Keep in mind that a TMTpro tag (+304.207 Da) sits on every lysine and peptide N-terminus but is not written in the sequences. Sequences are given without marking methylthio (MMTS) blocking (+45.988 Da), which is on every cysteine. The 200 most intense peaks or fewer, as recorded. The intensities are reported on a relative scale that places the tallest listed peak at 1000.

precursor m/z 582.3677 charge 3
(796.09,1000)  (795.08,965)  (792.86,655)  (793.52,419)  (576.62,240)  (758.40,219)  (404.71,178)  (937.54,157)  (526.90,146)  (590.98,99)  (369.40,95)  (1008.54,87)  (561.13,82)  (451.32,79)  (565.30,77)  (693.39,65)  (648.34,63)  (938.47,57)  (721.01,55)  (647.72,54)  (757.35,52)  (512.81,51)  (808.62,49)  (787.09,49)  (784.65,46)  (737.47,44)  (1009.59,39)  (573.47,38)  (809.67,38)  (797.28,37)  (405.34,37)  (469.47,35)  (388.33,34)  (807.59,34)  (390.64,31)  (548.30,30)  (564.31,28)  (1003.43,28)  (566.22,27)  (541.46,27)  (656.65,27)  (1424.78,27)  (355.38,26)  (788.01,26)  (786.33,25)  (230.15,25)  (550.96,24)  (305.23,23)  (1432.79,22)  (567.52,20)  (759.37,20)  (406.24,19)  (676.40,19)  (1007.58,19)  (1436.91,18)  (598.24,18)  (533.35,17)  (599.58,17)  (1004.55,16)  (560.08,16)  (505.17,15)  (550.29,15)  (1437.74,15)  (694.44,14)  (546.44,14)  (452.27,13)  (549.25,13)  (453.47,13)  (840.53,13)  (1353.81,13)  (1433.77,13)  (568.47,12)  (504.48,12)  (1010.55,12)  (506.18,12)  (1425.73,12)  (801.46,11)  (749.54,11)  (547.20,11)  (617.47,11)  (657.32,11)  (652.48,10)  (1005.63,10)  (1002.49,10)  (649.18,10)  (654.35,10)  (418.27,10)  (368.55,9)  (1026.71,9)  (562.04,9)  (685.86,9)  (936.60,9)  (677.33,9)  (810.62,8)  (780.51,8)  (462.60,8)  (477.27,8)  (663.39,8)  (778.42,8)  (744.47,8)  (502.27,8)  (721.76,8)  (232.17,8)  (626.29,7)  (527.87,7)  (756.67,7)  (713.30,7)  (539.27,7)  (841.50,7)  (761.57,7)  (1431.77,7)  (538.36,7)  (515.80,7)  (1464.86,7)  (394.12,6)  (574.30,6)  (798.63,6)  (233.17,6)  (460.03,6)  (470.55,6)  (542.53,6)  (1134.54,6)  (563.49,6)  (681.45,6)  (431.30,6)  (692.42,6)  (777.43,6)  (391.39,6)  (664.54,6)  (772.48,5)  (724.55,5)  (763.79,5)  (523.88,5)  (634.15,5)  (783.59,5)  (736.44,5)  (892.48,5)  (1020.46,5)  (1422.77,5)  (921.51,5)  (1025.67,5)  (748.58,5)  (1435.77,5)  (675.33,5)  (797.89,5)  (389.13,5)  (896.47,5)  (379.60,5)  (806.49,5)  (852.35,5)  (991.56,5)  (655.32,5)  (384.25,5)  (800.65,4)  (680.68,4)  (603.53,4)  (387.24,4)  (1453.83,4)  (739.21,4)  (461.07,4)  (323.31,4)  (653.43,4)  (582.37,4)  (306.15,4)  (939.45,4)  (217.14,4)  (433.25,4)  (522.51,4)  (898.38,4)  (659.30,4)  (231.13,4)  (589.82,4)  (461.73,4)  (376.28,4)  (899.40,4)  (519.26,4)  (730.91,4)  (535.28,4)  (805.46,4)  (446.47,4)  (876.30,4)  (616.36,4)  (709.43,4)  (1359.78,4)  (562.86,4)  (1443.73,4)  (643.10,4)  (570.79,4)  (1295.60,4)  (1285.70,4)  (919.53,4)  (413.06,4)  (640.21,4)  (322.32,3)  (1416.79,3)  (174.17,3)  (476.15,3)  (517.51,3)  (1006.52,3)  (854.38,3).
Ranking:
1. KAPFQNK: near certain
Mods: only the fixed ones; Elemental formula: C62[13C]21H136N14[15N]6O19; Calculated mass: 1744.0817 Da; Precursor error: -0.3 ppm; Cleavages seen: 5 of 6; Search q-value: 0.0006; Source protein: Zinc finger RNA-binding protein (ZFR, Q96KR1); Location: 311-317; Protein's organism: Homo sapiens; Order taken from the database: P3-F4
Peaks accounted for: b1++ 369.40, b2++ 404.71, y1 451.32, y1 isotope 452.27, y5++ 469.47, b4++ 526.90, y2-NH3 548.30, y2-NH3 isotope 549.25, y2 565.30, y2 isotope 566.22, parent-H2O+++ 576.62, b5++ 590.98, b6++ 648.34, y3 693.39, y3 isotope 694.44, b1 737.47, b2 808.62, y5 937.54, y5 isotope 938.47, y6 1008.54, y6 isotope 1009.59

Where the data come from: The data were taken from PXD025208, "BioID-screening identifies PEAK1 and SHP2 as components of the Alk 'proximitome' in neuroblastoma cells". Species sampled: Homo sapiens. Sample details: strain: neuroblastoma cell line expressing inducible ALK-BirA*; material: cells; extract: streptavidin pull-down of biotinylated proteins. Proteins were proteolysed with trypsin. Measured on Orbitrap Fusion Lumos (CID). The fragment scans are low resolution (about ±0.5 m/z).